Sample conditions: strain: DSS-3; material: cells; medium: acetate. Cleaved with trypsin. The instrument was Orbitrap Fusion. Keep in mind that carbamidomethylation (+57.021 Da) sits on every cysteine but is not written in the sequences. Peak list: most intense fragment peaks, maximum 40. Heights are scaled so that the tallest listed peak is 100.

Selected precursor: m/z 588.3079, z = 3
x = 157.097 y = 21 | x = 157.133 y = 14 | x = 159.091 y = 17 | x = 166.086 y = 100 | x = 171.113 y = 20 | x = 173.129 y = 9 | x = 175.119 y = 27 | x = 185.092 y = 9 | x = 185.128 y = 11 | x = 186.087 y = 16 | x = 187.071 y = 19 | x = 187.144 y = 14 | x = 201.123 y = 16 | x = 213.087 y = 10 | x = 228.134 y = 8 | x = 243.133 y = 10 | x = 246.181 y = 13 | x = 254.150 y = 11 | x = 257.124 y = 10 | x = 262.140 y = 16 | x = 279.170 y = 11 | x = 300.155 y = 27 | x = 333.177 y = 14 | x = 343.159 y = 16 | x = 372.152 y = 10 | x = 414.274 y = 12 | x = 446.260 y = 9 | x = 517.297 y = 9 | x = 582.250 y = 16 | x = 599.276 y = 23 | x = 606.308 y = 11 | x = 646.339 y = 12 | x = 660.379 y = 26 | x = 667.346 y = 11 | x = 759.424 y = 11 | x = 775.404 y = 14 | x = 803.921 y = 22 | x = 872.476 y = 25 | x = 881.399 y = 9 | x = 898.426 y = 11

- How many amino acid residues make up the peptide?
  Residue count: 17.

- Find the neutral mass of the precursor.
  Applying (m/z − 1.00728) × 3 yields 1761.902 Da.

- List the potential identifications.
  {"GVGSEADFKLIEALADK": "highly likely, 90%"}

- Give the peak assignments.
  262.140 y2, 333.177 y3, 446.260 y4, 517.297 y5, 646.339 y6, 759.424 y7, 775.404 y14^2+, 803.921 y15^2+, 157.097 b2

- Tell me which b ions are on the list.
  b2.

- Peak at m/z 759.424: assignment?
  You are looking at y7 at m/z 759.424, which corresponds to the last 7 residues (IEALADK), charge 1+.

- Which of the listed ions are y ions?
  y2, y3, y4, y5, y6, y7, y14 and y15.

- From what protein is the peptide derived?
  Electron transfer flavoprotein subunit alpha (etfA, Q5LVI2, Ruegeria pomeroyi), residues 202 to 218.